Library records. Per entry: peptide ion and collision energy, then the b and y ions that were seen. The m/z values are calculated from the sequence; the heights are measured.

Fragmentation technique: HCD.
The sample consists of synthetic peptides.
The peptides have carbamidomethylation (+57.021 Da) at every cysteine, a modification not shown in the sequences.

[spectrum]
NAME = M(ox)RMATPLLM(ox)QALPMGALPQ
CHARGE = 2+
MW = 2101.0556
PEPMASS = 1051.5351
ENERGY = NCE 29
244.1292(999) y2, 1389.7051(348) b12, 1858.9410(233) b17, 638.8141(179) b11^2, 713.3651(172) y7, 147.0764(119) y1,
607.2690(99) b5, 357.2133(95) y3, 873.4321(89) b16^2, 695.3562(78) b12^2, 930.4899(68) b8, 1276.6211(54) b11,
817.4059(42) b7, 1077.5254(41) b9, 603.2956(40) b10^2, 837.9136(37) b15^2, 1745.8569(36) b16, 929.9741(32) b17^2,
1617.7983(28) b14, 826.4492(22) y8, 1674.8198(17) b15, 1205.5840(17) b10, 978.5005(15) b18^2, 506.2214(15) b4,
743.8826(14) b13^2, 539.2663(12) b9^2, 809.4028(12) b14^2, 435.1843(9) b3

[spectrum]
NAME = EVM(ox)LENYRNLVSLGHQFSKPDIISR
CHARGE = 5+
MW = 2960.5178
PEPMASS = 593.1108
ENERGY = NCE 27
792.9283(999) y14^2, 350.7030(854) y6^2, 700.3988(578) y6, 528.9546(512) y14^3, 692.8702(509) y12^2, 561.9774(375) y15^3,
443.2421(371) y11^3, 595.8300(354) y10^2, 825.1031(336) y21^3, 229.1183(330) b2, 664.3595(310) y11^2, 782.0889(260) y20^3,
531.8007(248) y9^2, 375.2350(244) y3, 488.3191(238) y4, 749.4122(208) y13^2, 842.4625(181) y15^2, 462.2492(161) y12^3,
499.9439(127) y13^3, 915.5258(102) y8, 603.3461(99) y5, 175.1190(97) y1, 376.1537(97) b3, 744.0746(92) y19^3,
526.2475(91) b8^2, 637.6864(68) y17^3, 414.7505(66) y7^2, 458.2665(66) y8^2, 262.1510(59) y2

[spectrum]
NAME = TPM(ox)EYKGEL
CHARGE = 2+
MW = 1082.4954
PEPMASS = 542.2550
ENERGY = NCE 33
491.7311(999) y8^2, 885.4022(209) y7, 738.3668(208) y6, 132.1019(148) y1, 609.3243(145) y5, 446.2609(114) y4,
199.1077(97) b2, 412.1864(83) b7^2, 638.2490(55) b5, 443.2048(52) y7^2, 475.1857(45) b4, 982.4550(37) y8,
476.7077(36) b8^2, 952.4081(31) b8, 346.1431(26) b3, 823.3655(26) b7

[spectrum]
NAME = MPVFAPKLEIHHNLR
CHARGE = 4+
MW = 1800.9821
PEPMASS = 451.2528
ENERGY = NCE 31
628.8647(999) y10^2, 737.9175(568) y12^2, 539.3049(377) y4, 664.3833(316) y11^2, 676.3638(256) y5, 557.6545(242) y14^3,
516.2909(213) y8^2, 270.1561(200) y4^2, 419.5789(179) y10^3, 402.2459(169) y3, 580.3384(164) y9^2, 338.6855(163) y5^2,
789.4478(163) y6, 1031.5745(150) y8, 918.4904(148) y7, 175.1190(130) y1, 492.2808(128) y12^3, 395.2275(125) y6^2,
787.4517(116) y13^2, 525.3036(76) y13^3, 443.2580(68) y11^3, 1256.7222(49) y10, 459.7488(42) y7^2, 288.2030(34) y2,
328.1689(34) b3, 546.2745(12) b5, 1159.6694(10) y9

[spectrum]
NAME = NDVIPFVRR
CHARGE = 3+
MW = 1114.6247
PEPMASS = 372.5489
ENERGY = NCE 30
337.7085(999) y5^2, 394.2505(398) y6^2, 175.1190(126) y1, 443.7847(90) y7^2, 674.4097(90) y5, 501.2982(75) y8^2,
230.0771(47) b2, 289.1821(24) y4^2, 577.3569(22) y4, 430.2885(11) y3, 329.1456(11) b3, 331.2201(3) y2

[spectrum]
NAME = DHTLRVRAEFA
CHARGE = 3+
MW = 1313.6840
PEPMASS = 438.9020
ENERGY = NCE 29
531.8063(999) y9^2, 253.0931(298) b2, 539.7913(232) b9^2, 613.3254(114) b10^2, 481.2825(109) y8^2, 600.3358(60) y10^2,
237.1234(53) y2, 354.1408(21) b3, 692.3726(18) y6, 424.7405(17) y7^2, 312.1666(13) b5^2, 439.7514(11) b7^2,
475.2700(9) b8^2

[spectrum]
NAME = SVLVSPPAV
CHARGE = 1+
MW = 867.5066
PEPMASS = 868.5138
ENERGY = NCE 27
383.2289(999) y4, 470.2609(221) y5, 300.1918(60) b3, 286.1761(44) y3, 486.2922(39) b5, 399.2602(27) b4,
583.3450(23) b6, 751.4349(18) b8, 187.1077(12) b2, 569.3293(10) y6, 682.4134(8) y7, 680.3978(5) b7,
189.1234(1) y2

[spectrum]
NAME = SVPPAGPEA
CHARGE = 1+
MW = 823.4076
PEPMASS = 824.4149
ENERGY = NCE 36
638.3144(999) y7, 541.2617(339) y6, 316.1503(134) y3, 373.1718(101) y4, 444.2089(31) y5, 187.1077(26) b2

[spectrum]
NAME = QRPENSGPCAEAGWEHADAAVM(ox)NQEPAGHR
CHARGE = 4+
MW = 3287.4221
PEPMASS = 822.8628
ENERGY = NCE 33
537.2892(999) y5, 666.3318(299) y6, 1067.9534(227) b20^2, 769.3588(162) b7, 908.4333(155) y8, 1032.4348(136) b19^2,
996.9163(120) b18^2, 175.1190(120) y1, 269.1483(119) y5^2, 794.3904(100) y7, 285.1670(96) b2, 1117.4877(90) b21^2,
1055.4688(78) y9, 440.2365(74) y4, 712.3373(70) b6, 369.1993(68) y3, 649.2831(57) b12^2, 549.2433(49) b10^2,
433.7094(48) b8^2, 613.7646(48) b11^2, 903.8843(42) b16^2, 1226.5219(39) b11, 528.2380(39) y9^2, 810.3708(38) y15^2,
513.7247(38) b9^2, 511.2623(36) b4, 996.4425(34) y18^2, 1096.4823(33) y20^2, 1191.0054(31) b22^2, 939.4028(30) b17^2,
1297.5590(29) b12, 312.1779(28) y2, 454.7203(27) y8^2, 625.3052(26) b5, 1669.7024(26) b15, 147.4170(22) y4^3

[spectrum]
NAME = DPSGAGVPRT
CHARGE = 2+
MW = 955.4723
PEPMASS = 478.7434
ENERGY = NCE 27
529.3093(999) y5, 657.3679(940) y7, 744.3999(834) y8, 373.2194(574) y3, 421.2299(502) y9^2, 600.3464(401) y6,
213.0870(340) b2, 428.1776(316) b5, 300.1190(310) b3, 584.2675(133) b7, 357.1405(124) b4, 472.2878(121) y4,
485.1991(91) b6, 372.7036(44) y8^2, 419.2143(35) b9^2, 300.6768(26) y6^2, 120.0655(17) y1, 276.1666(11) y2,
329.1876(7) y7^2

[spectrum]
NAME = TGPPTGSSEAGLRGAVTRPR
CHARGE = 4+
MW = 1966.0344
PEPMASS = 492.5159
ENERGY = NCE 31
571.3115(999) y17^3, 538.9605(369) y16^3, 757.4133(325) y15^2, 807.9371(285) y16^2, 505.2780(224) y15^3, 385.2353(164) y11^3,
603.6624(105) y18^3, 856.4636(66) y17^2, 486.2708(60) y14^3, 159.0764(59) b2, 565.9639(51) b18^3, 577.3492(48) y11^2,
256.1292(38) b3, 728.9026(38) y14^2, 685.3866(35) y13^2, 175.1190(22) y1, 457.2601(17) y13^3, 353.1819(16) b4,
541.8307(14) y10^2, 641.8705(14) y12^2

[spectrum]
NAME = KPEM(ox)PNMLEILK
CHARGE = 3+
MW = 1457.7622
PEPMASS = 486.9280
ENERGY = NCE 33
502.3235(999) y4, 147.1128(951) y1, 260.1969(833) y2, 615.4076(798) y5, 502.2330(678) b4, 713.3287(505) b6,
746.4481(454) y6, 373.2809(327) y3, 355.1976(290) b3, 226.1550(261) b2, 357.1680(240) b6^2, 844.3692(185) b7,
860.4910(90) y7, 422.6882(86) b7^2, 479.2755(79) y8^2, 957.5438(68) y8, 251.6201(62) b4^2, 308.2074(30) y5^2,
617.3145(19) y10^2, 187.1441(19) y3^2

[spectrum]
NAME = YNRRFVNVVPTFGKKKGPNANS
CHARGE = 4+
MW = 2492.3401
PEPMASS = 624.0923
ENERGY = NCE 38
574.8198(999) b9^2, 525.2856(963) b8^2, 673.8701(574) b11^2, 475.7514(448) b7^2, 775.9150(227) b13^2, 106.0499(222) y1,
624.8384(202) y12^2, 747.4042(191) b12^2, 839.9625(177) b14^2, 623.3462(146) b10^2, 815.4370(138) y8, 758.7588(127) b20^3,
687.3420(100) y7, 697.0654(90) b18^3, 673.3647(84) y13^2, 1000.5534(80) y10, 220.0928(79) y2, 645.7073(78) b16^3,
735.0798(78) b19^3

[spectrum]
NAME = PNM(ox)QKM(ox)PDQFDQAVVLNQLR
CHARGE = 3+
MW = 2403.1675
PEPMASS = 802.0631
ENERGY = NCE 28
742.4570(999) y6, 841.5254(882) y7, 643.3886(610) y5, 912.5625(569) y8, 530.3045(342) y4, 782.3320(334) b13^2,
682.7841(284) b11^2, 1040.6211(262) y9, 1155.6481(229) y10, 831.8661(228) b14^2, 762.3273(181) b6, 821.9310(157) y14^2,
746.8134(157) b12^2, 615.2919(137) b5, 625.2706(121) b10^2, 212.1030(110) b2, 175.1190(110) y1, 487.7072(105) b8^2,
551.7365(104) b9^2, 1302.7164(91) y11, 487.1969(87) b4, 359.1384(84) b3, 974.4070(71) b8, 881.4004(67) b15^2,
288.2030(61) y2, 959.4962(52) y16^2, 937.9424(51) b16^2, 416.2616(48) y3, 1102.4656(45) b9, 895.4487(24) y15^2,
430.1937(15) b7^2, 520.8142(15) y9^2